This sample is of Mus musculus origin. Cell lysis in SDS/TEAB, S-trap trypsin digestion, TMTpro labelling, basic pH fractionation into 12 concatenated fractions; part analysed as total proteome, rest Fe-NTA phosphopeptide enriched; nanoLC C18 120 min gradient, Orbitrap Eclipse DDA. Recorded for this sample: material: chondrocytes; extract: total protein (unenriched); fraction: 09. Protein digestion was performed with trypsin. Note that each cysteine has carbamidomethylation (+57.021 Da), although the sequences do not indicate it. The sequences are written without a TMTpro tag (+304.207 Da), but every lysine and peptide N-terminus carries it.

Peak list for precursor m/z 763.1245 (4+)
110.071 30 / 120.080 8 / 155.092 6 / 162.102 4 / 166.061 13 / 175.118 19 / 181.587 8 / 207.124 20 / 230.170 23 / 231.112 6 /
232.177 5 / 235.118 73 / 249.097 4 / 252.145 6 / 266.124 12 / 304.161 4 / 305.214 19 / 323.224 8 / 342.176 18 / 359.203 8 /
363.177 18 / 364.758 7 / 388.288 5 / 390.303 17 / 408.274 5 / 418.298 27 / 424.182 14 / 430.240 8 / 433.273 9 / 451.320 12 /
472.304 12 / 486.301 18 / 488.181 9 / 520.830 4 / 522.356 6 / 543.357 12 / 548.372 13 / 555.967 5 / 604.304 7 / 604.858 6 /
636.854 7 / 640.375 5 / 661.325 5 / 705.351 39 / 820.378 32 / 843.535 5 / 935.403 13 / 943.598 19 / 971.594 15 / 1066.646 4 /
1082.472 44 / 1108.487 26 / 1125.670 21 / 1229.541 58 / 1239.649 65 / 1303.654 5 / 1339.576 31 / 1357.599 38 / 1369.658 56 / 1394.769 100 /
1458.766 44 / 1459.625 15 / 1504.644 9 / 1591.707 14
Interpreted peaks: 175.118 (y1); 359.203 (y3); 430.240 (y4); 604.304 (y6); 705.351 (y7); 820.378 (y8); 935.403 (y9); 1082.472 (y10); 1229.541 (y11); 1357.599 (y12); 1591.707 (y14); 843.535 (b5); 971.594 (b6); 486.301 (b6^2+); 1125.670 (b8); 636.854 (b9^2+); 1458.766 (b11); 342.176 (y3-NH3); 1339.576 (y12-H2O); 543.357 (b2-NH3); 1394.769 (b11-CH4SO); 943.598 (a6); 207.124 (internal-PH-CO); 235.118 (internal-PH); 266.124 (internal-HQ); 363.177 (internal-PHQ); 488.181 (internal-PGM[+15.9949]AD); 110.071 (immonium H); 120.080 (immonium F); 305.214 (tag ion)
Best match: RVPVSQPGM[+15.9949]ADPHQFFDDTSSAPSR [99%]
PTMs: oxidation on M9 | Error: +0.2 ppm | Backbone bonds with an ion: 15 of 24 | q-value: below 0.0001 | Residues whose order the peaks leave open: R1-S5, P7-G8, A10-D11, P12-H13, P23-S24